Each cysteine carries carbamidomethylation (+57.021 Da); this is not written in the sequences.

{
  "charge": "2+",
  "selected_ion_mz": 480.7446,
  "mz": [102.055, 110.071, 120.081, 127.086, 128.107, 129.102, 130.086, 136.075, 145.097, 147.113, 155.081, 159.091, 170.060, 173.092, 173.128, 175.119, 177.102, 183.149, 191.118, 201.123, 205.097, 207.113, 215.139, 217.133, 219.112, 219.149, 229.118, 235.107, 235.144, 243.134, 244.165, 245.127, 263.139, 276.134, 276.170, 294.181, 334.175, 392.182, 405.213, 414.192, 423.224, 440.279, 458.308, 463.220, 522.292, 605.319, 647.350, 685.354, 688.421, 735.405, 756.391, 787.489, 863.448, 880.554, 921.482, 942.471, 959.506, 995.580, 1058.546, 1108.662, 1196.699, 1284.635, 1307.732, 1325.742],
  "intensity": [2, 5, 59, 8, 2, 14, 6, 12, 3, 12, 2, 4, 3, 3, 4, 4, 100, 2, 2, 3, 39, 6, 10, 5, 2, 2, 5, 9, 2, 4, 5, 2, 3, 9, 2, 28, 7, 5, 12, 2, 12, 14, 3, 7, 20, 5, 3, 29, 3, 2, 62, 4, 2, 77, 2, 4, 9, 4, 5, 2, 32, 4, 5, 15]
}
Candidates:
- GFAYVEFK - 0.99
Modified residues: none
Matched intensity: 64%
Bond coverage: 6 of 7
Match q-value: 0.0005
Measured neutral mass: 959.475 Da
Residues the ladder does not order: G1-F2
Fragment ions:
* 177.10 = a2
* 756.39 = y6
* 120.08 = Imm-F
* 205.10 = b2
* 685.35 = y5
* 294.18 = y2
* 522.29 = y4
* 129.10 = y1-18
* 147.11 = y1
* 423.22 = y3
* 136.08 = Imm-Y
* 405.21 = y3-18
* 276.13 = b3
* 235.11 = AY internal
* 463.22 = AYVE internal
* 334.18 = y5-18^2
* 207.11 = AY-28 internal
* 130.09 = y1-17
* 229.12 = VE internal
* 392.18 = YVE internal
* 263.14 = YV internal
* 201.12 = VE-28 internal
* 276.17 = y2-18
* 102.06 = Imm-E
* 191.12 = FA-28 internal
* 219.11 = FA internal
* 235.14 = YV-28 internal

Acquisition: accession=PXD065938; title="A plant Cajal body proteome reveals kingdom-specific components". The sample was obtained from Nicotiana benthamiana. Formaldehyde-fixed leaves; FANS then FAPS of CoilinA-GFP particles, ultracentrifugation; or TurboID biotin labelling with streptavidin enrichment. SDS-PAGE in-gel digestion, C18 StageTips; nanoLC-MS/MS on Exploris 480 (top20 HCD) or Q Exactive HF (top7). Sample details: material: leaf nuclear fractions and isolated Cajal bodies; extract: fluorescence-activated sorted nuclei and particles, crosslink reversed; method: label-free, Orbitrap Exploris 480, top20 HCD; pooled peak list. Digestion protease: trypsin. Fragment m/z values are singly charged equivalents where a charge could be assigned, and as recorded otherwise.